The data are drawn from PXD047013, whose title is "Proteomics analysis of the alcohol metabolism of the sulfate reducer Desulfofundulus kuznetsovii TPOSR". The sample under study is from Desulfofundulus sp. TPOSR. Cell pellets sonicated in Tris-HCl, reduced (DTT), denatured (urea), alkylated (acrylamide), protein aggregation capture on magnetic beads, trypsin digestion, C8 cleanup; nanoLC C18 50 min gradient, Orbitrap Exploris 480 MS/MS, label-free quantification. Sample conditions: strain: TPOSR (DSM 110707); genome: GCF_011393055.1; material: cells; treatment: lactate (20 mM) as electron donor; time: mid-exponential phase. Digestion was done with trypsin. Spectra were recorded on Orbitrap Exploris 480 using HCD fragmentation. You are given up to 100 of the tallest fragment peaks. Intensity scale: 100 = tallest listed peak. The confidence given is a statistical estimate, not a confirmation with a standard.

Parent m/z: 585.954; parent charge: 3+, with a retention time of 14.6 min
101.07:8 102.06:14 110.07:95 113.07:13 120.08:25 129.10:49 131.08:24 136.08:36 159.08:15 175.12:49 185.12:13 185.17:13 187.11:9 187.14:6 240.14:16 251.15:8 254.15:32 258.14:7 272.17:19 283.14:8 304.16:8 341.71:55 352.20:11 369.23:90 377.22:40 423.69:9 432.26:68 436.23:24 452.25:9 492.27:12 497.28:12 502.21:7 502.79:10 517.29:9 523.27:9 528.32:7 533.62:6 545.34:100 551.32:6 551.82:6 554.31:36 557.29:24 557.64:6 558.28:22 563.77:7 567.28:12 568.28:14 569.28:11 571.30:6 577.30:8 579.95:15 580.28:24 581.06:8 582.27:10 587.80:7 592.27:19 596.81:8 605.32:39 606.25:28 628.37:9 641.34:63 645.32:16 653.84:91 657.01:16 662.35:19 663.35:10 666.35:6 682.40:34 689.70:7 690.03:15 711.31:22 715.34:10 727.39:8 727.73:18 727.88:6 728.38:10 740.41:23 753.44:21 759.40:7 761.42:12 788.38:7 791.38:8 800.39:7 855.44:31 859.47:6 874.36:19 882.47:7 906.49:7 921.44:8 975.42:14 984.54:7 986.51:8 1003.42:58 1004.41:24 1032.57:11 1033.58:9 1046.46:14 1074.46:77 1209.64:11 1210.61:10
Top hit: YFRDEYEAHIKER
Assignment confidence: very strong, 99%
Modified residues: none
Molecular formula: C79H114N22O24
Matched intensity: 44%
Bonds covered: 9 of 12
Source protein: NADH-quinone oxidoreductase subunit F (SAMN02745219_01617, A0A1M6G3T9)
Assignments: 102.06 is immonium E; 110.07 is immonium H; 120.08 is immonium F; 136.08 is immonium Y; 175.12 is y1; 240.14 is int. KE-H2O; 251.15 is int. HI; 258.14 is int. KE; 283.14 is a2; 304.16 is y2; 341.71 is y5(2+); 377.22 is y6(2+); 432.26 is y3; 502.21 is b7(2+); 523.27 is y8(2+); 528.32 is y4-NH3; 545.34 is y4; 579.95 is parent-H2O(3+); 580.28 is parent-NH3(3+); 582.27 is b4; 587.80 is y9(2+); 606.25 is b9(2+); 682.40 is y5; 711.31 is b5; 753.44 is y6; 788.38 is y12-NH3(2+); 791.38 is b12(2+); 882.47 is y7; 975.42 is a7; 1003.42 is b7; 1046.46 is a8; 1074.46 is b8